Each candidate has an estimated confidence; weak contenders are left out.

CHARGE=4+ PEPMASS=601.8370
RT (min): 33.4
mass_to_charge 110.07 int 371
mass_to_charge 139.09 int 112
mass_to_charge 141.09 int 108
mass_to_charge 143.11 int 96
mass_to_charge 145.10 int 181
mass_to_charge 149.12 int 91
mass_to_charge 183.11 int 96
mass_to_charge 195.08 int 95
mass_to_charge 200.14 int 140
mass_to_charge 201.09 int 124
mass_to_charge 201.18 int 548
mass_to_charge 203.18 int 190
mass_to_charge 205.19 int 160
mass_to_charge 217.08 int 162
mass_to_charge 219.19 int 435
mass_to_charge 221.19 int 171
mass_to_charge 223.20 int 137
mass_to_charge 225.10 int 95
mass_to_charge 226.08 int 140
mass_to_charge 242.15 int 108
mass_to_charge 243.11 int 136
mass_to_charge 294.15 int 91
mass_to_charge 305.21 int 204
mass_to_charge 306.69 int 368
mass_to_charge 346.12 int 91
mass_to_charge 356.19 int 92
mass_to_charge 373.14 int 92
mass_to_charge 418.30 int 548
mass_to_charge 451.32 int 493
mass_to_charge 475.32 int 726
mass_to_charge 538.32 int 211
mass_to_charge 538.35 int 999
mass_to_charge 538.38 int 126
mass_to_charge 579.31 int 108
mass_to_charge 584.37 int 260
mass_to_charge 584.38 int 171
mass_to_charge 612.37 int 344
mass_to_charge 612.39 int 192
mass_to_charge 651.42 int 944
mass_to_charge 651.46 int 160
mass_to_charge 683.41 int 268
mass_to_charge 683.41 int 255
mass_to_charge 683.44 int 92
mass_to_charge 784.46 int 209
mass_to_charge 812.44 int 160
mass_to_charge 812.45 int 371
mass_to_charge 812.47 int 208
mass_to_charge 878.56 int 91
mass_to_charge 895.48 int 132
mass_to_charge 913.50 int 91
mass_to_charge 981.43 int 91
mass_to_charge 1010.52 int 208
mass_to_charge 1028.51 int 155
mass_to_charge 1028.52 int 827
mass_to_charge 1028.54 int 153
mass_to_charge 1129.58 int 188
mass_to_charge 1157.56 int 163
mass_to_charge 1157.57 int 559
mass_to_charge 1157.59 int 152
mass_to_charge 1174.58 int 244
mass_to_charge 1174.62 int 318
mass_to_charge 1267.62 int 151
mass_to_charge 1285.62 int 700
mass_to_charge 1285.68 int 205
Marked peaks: {"y1": 451.32, "y2": 538.35, "y3": 651.42, "y5": 878.56, "b1": 418.30, "b2": 475.32, "b3": 612.37, "b3++": 306.69, "b4": 683.41, "b5": 812.45, "b6": 913.50, "b7": 1028.52, "b8": 1157.57, "b9": 1285.62, "b6-H2O": 895.48, "b7-H2O": 1010.52, "b9-H2O": 1267.62, "a3": 584.38, "a5": 784.46, "a8": 1129.58, "internal-AE": 201.09, "internal-TD": 217.08, "internal-ETD": 346.12, "internal-LQN": 356.19, "imm. H": 110.07, "intact tag": 305.21}
Proposed peptides: {"[iTRAQ8plex]-LGHAETDEQLQNIISK[iTRAQ8plex]": "99%"}
Mods: an iTRAQ 8-plex tag on the N-terminus and an iTRAQ 8-plex tag on K16; Chemical formula: C90[13C]14H174N28[15N]2O34; Precursor error: -1.3 ppm; Matched intensity: 59%; Backbone bonds with an ion: 13 of 15; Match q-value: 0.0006; From protein: Ecm29 proteasome adaptor and scaffold (ECPAS, A0ABI7WG39); Species: Felis catus; Residues the ladder does not order: L10-Q11, N12-I13

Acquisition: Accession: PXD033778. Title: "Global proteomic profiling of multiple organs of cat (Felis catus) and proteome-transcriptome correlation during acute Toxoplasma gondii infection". The material is from Felis catus. Recorded for this sample: time: 7 days post-infection. Proteolysis was carried out with trypsin. Which instrument? TripleTOF 5600.